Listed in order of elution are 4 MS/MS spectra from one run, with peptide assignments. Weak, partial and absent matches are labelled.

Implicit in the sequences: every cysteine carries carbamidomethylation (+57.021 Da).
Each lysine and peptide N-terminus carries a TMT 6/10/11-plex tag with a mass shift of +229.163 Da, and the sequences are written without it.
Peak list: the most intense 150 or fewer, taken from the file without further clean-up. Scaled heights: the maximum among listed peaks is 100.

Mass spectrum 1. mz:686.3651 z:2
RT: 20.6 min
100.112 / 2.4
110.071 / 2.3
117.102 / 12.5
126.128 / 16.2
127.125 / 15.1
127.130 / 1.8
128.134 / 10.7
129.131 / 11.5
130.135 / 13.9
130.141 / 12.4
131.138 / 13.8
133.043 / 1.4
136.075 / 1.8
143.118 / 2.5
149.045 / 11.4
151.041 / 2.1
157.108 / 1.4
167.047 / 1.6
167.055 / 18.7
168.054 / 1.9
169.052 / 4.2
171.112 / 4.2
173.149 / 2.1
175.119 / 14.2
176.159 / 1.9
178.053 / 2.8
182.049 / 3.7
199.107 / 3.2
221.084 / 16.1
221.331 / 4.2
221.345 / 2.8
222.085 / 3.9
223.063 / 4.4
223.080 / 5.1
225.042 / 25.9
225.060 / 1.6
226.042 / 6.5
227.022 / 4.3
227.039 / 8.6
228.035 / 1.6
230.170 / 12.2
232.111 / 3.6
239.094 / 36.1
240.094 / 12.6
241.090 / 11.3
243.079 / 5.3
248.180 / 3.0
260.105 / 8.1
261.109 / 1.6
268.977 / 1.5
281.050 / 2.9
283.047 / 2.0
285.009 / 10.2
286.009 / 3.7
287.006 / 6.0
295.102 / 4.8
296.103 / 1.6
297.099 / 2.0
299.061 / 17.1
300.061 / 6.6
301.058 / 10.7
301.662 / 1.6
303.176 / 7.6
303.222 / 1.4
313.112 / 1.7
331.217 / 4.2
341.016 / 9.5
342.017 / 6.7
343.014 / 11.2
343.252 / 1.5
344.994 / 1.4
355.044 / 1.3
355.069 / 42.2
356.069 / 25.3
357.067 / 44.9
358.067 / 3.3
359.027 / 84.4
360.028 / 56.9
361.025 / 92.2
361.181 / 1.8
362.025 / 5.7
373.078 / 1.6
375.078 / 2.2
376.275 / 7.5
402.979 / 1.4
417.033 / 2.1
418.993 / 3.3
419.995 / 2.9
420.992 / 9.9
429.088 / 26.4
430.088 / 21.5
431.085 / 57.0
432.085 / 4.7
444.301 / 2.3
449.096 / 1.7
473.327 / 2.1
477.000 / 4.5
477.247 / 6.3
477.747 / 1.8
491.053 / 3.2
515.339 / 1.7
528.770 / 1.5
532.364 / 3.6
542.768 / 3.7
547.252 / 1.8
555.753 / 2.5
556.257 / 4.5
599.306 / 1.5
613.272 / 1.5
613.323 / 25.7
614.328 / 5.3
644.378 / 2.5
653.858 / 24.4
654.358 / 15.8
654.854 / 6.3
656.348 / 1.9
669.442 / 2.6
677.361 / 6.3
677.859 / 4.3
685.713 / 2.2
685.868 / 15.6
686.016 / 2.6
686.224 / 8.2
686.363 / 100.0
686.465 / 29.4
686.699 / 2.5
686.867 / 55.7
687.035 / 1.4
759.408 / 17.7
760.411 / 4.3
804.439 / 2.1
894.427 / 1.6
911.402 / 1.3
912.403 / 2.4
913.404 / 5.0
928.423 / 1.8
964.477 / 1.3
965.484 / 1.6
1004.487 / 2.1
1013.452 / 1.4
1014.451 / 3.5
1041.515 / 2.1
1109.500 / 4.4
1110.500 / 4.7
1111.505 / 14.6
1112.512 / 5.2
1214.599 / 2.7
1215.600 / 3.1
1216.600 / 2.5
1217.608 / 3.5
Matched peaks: 110.071 = imm. H; 126.128 = reporter ion; 127.125 = reporter ion; 127.130 = reporter ion; 128.134 = reporter ion; 129.131 = reporter ion; 130.135 = reporter ion; 130.141 = reporter ion; 131.138 = reporter ion; 157.108 = y1-H2O; 175.119 = y1; 230.170 = whole tag; 303.222 = a1; 331.217 = b1; 444.301 = b2; 477.247 = b7++; 477.747 = b7++ M+1; 515.339 = b3; 542.768 = b8++; 599.306 = b9++; 613.323 = y5; 614.328 = y5 M+1; 644.378 = b4; 677.361 = precursor-H2O++; 677.859 = precursor-H2O++ M+1; 686.363 = precursor++; 686.867 = precursor++ M+1; 759.408 = b5; 760.411 = b5 M+1; 911.402 = y8-NH3; 928.423 = y8; 1041.515 = y9
Peptide call: TLAEDHGMLR [80%] / another sequence or form [20%]

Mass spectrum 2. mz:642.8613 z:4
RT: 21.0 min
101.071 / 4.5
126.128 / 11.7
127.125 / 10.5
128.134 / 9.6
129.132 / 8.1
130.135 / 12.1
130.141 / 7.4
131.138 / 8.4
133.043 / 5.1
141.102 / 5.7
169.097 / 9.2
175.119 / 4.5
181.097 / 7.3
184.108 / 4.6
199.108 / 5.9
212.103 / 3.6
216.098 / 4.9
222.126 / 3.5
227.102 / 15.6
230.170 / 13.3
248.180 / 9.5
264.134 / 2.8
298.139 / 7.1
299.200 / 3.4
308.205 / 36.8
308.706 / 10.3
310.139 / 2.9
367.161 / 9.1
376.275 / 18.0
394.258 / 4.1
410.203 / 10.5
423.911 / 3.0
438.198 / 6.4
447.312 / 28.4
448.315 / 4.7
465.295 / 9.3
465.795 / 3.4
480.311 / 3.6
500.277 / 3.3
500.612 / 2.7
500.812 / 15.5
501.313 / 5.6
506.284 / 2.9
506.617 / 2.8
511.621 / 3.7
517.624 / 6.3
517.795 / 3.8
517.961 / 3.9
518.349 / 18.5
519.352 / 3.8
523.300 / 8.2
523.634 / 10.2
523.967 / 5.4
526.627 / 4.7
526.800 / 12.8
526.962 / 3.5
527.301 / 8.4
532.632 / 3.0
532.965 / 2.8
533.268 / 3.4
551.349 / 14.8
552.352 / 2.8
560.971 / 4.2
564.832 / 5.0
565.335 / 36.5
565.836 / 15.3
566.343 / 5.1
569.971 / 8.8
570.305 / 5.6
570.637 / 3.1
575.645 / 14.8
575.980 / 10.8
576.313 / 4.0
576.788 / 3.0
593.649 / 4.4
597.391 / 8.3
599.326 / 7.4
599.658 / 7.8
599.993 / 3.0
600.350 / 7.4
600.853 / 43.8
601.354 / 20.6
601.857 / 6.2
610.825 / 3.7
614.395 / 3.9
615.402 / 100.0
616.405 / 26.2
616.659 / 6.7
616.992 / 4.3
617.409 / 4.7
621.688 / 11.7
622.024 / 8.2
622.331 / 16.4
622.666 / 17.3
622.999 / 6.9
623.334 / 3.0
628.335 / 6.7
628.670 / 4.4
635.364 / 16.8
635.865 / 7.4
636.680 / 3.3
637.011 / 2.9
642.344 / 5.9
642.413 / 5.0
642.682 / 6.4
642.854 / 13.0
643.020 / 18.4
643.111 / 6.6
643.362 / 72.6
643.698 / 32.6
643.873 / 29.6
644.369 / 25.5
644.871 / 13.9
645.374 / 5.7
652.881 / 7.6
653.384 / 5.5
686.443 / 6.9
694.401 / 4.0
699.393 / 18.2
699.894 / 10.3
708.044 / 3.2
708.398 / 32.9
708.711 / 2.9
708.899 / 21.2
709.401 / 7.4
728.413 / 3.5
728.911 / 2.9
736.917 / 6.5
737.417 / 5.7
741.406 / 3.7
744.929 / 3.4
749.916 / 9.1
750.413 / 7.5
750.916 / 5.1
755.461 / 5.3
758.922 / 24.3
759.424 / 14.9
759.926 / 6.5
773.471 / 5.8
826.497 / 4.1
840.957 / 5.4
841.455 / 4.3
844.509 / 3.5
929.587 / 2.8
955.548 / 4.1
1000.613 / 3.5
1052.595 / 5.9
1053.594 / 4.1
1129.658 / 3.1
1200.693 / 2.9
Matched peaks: 101.071 = imm. Q; 126.128 = reporter ion; 127.125 = reporter ion; 128.134 = reporter ion; 129.132 = reporter ion; 130.135 = reporter ion; 130.141 = reporter ion; 131.138 = reporter ion; 141.102 = internal AP-CO; 169.097 = internal AP; 181.097 = internal TP-H2O; 199.108 = internal TP; 216.098 = internal SQ; 230.170 = whole tag; 308.205 = y4++; 308.706 = y4++ M+1; 310.139 = internal TPE(-18.01); 367.161 = internal PE(-18.01)AS; 376.275 = y1; 394.258 = b3++; 438.198 = internal QTPE(-18.01); 447.312 = y2; 448.315 = y2 M+1; 465.295 = b5++; 465.795 = b5++ M+1; 500.812 = b6++; 501.313 = b6++ M+1; 517.795 = y9-H2O++; 518.349 = y3; 519.352 = y3 M+1; 526.800 = y9++; 527.301 = y9++ M+1; 565.335 = b7++; 565.836 = b7++ M+1; 566.343 = b7++ M+2; 597.391 = y4-H2O; 600.853 = b8++; 601.354 = b8++ M+1; 601.857 = b8++ M+2; 615.402 = y4; 616.405 = y4 M+1; 617.409 = y4 M+2; 635.364 = b9-H2O++; 635.865 = b9-H2O++ M+1; 686.443 = y5; 699.393 = b10-H2O++; 699.894 = b10-H2O++ M+1; 708.398 = b10++; 708.899 = b10++ M+1; 709.401 = b10++ M+2; 749.916 = b11-H2O++; 750.413 = b11-H2O++ M+1; 750.916 = b11-H2O++ M+2; 755.461 = y6-H2O; 758.922 = b11++; 759.424 = b11++ M+1; 759.926 = b11++ M+2; 773.471 = y6; 826.497 = y7-H2O; 844.509 = y7; 929.587 = b5; 955.548 = y8; 1000.613 = b6; 1052.595 = y9; 1053.594 = y9 M+1; 1129.658 = b7; 1200.693 = b8
Peptide call: KAEAAAEASQTPE(-18.01)ASAPAAK [65%] / KAEAAAEASQTPEAS(-18.01)APAAK [20%] / another sequence or form [15%]
The peaks do not settle the modification site.
Taxon: Oceanidesulfovibrio marinus

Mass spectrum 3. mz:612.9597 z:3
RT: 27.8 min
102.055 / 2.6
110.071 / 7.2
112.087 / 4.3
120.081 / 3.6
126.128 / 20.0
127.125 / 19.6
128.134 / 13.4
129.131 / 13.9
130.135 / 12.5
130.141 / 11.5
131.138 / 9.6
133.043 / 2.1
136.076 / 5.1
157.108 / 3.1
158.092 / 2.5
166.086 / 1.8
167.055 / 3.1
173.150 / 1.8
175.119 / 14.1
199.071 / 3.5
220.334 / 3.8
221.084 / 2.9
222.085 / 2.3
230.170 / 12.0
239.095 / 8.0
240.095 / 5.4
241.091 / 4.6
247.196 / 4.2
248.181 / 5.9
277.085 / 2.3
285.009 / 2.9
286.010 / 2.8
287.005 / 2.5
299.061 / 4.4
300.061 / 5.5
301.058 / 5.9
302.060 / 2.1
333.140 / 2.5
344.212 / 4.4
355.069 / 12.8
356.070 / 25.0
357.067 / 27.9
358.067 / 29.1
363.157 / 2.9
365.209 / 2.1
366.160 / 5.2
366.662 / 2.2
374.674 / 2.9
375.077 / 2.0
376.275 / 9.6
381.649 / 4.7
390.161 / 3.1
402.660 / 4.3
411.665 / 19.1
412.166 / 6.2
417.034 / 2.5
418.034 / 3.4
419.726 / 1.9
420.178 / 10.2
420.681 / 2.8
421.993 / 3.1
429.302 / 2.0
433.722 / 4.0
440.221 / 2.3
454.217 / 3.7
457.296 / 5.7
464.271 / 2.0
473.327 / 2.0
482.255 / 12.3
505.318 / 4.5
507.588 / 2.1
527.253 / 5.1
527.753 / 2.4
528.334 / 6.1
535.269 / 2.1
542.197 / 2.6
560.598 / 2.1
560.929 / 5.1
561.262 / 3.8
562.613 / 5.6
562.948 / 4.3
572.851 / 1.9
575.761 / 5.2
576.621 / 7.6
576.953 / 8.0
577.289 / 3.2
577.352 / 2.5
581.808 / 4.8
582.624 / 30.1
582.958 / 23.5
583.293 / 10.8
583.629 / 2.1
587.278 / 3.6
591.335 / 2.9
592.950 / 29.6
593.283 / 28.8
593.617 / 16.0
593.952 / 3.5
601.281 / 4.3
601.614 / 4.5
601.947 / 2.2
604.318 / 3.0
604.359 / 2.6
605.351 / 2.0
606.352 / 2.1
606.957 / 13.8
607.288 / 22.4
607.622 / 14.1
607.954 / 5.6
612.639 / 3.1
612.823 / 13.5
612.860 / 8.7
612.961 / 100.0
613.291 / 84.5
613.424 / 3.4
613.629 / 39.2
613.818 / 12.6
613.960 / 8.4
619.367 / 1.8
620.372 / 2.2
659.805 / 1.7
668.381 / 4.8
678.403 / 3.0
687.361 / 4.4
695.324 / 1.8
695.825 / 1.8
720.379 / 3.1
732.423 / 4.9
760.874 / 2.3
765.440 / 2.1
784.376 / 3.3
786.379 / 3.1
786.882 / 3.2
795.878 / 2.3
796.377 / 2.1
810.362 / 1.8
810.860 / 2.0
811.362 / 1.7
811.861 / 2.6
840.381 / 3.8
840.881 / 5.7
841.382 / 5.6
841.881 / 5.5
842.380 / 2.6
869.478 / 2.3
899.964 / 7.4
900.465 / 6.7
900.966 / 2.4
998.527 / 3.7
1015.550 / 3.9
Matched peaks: no assignments
Peptide call: unknown

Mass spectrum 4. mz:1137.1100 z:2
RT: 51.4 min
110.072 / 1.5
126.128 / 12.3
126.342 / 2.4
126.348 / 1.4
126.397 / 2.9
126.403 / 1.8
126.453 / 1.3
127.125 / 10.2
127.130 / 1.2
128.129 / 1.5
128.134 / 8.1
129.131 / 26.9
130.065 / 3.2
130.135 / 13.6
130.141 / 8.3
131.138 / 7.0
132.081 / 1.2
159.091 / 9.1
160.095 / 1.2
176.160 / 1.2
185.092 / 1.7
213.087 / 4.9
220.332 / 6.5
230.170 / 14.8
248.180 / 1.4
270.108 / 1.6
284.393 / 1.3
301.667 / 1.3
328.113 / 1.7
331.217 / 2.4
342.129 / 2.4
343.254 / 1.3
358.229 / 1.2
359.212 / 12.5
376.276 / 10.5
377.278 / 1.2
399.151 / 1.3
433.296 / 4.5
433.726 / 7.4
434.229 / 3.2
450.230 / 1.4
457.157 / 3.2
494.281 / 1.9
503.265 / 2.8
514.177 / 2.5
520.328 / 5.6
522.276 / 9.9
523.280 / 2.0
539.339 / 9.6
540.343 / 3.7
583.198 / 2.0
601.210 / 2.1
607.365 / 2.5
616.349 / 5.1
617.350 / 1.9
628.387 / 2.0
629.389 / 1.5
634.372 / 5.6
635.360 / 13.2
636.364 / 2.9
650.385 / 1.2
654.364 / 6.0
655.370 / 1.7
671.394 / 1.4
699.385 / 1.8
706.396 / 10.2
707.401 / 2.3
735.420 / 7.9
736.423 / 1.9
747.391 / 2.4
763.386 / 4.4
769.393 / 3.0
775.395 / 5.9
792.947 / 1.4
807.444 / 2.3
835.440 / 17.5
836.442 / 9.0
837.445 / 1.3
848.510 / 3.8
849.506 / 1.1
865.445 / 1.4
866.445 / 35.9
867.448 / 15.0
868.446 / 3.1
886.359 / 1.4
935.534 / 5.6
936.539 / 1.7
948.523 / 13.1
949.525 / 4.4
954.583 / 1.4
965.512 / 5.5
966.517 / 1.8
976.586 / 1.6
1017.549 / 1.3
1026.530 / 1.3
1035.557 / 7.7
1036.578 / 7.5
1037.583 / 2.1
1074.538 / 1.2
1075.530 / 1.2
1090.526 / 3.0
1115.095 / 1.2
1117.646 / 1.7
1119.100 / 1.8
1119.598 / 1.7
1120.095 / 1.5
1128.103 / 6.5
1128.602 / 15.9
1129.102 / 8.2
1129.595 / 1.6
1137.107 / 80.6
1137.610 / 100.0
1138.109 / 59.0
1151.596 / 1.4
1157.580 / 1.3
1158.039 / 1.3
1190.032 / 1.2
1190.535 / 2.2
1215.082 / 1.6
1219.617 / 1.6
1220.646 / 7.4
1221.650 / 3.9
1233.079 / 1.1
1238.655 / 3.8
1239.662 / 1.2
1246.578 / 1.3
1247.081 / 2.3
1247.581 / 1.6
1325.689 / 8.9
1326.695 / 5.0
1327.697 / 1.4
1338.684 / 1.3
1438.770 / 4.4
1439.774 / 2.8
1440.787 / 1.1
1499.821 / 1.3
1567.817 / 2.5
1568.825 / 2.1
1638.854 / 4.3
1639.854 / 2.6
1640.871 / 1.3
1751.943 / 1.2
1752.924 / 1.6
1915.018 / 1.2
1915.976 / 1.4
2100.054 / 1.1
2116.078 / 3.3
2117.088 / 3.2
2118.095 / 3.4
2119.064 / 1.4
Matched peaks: 126.128 = reporter ion; 127.125 = reporter ion; 127.130 = reporter ion; 128.129 = reporter ion; 128.134 = reporter ion; 129.131 = reporter ion; 130.135 = reporter ion; 130.141 = reporter ion; 131.138 = reporter ion; 159.091 = imm. W; 160.095 = imm. W M+1; 230.170 = whole tag; 331.217 = a1; 359.212 = b1; 376.276 = y1; 377.278 = y1 M+1; 433.296 = y2; 494.281 = a2; 520.328 = y3; 522.276 = b2; 523.280 = b2 M+1; 607.365 = a3; 634.372 = y4; 635.360 = b3; 636.364 = b3 M+1; 706.396 = b4; 707.401 = b4 M+1; 735.420 = y5; 736.423 = y5 M+1; 807.444 = a5; 835.440 = b5; 836.442 = b5 M+1; 837.445 = b5 M+2; 848.510 = y6; 849.506 = y6 M+1; 935.534 = y7; 936.539 = y7 M+1; 948.523 = b6; 949.525 = b6 M+1; 1017.549 = b7-H2O; 1035.557 = b7; 1036.578 = y8; 1037.583 = y8 M+1; 1128.103 = precursor-H2O++; 1128.602 = precursor-NH3++; 1129.102 = precursor-NH3++ M+1; 1129.595 = precursor-NH3++ M+2; 1137.107 = precursor++; 1137.610 = precursor++ M+1; 1138.109 = precursor++ M+2; 1219.617 = b8-H2O; 1220.646 = y9-H2O; 1221.650 = y9-H2O M+1; 1238.655 = y9; 1239.662 = y9 M+1; 1325.689 = y10; 1326.695 = y10 M+1; 1327.697 = y10 M+2; 1338.684 = b9; 1438.770 = y11; 1439.774 = y11 M+1; 1440.787 = y11 M+2; 1567.817 = y12; 1568.825 = y12 M+1; 1638.854 = y13; 1639.854 = y13 M+1; 1640.871 = y13 M+2; 1751.943 = y14
Peptide call: EYLAEISW(+15.99)TSLTNSGK [90%]
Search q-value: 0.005
Taxon: Oceanidesulfovibrio marinus

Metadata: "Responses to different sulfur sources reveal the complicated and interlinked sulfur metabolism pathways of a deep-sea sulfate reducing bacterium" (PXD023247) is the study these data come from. Biological source: Oceanidesulfovibrio marinus. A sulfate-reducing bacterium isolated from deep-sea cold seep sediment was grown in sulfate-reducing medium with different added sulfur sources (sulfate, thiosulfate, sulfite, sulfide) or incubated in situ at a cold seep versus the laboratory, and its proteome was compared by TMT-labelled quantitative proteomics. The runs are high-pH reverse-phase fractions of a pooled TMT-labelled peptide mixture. Digestion protease: trypsin. Instrument = Q Exactive Plus; fragmentation = HCD.